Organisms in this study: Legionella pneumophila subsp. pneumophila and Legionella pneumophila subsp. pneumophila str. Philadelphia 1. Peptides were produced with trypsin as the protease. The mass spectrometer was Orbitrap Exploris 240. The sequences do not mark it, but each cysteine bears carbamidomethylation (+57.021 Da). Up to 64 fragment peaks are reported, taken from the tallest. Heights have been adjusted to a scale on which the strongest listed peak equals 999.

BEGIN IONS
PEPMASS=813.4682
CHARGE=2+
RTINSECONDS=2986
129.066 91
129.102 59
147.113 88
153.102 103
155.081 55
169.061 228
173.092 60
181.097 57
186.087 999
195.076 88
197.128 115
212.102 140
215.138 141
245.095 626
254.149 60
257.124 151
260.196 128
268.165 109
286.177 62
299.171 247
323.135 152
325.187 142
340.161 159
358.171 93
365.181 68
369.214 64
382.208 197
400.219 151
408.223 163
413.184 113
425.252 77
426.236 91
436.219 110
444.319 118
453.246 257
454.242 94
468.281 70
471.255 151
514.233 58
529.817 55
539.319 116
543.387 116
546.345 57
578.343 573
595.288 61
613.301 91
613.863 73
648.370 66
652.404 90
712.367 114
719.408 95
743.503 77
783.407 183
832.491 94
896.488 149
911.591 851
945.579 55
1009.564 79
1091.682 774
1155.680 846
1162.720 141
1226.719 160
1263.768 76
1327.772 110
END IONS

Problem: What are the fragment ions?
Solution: 186.087 b2, 911.591 y9, 1155.680 y11, 1091.682 y11-CH4SO, 245.095 PM[Oxidation] internal, 578.343 y11^2+, 453.246 b5-H2O, 299.171 b3, 169.061 b2-NH3, 382.208 b4-H2O, 1226.719 y12, 400.219 b4, 471.255 b5, 1162.720 y12-CH4SO, 215.138 LT internal, 260.196 y2, 444.319 y4, 539.319 PATVVA internal, 543.387 y5, 197.128 LT-H2O internal, 413.184 APM[Oxidation]P internal, 1327.772 y13, 268.165 LTA-H2O internal, 613.301 PM[Oxidation]PATV internal, 147.113 y1, 743.503 y7, 1263.768 y13-CH4SO, 613.863 y12^2+, 468.281 PATVV internal, 369.214 PATV internal, 286.177 LTA internal, 173.092 TA internal, 129.102 y1-H2O, 514.233 PM[Oxidation]PAT internal, 546.345 y11-CH4SO^2+, 155.081 TA-H2O internal, 529.817 y10^2+

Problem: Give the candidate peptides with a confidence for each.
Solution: GQLTAPM[Oxidation]PATVVAILK
Confidence: 99%

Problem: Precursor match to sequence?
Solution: The m/z should be 813.4684 in theory, so the error is -0.2 ppm.

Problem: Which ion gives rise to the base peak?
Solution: m/z 186.087 is due to b2, that is, the first 2 residues (GQ), charge 1+.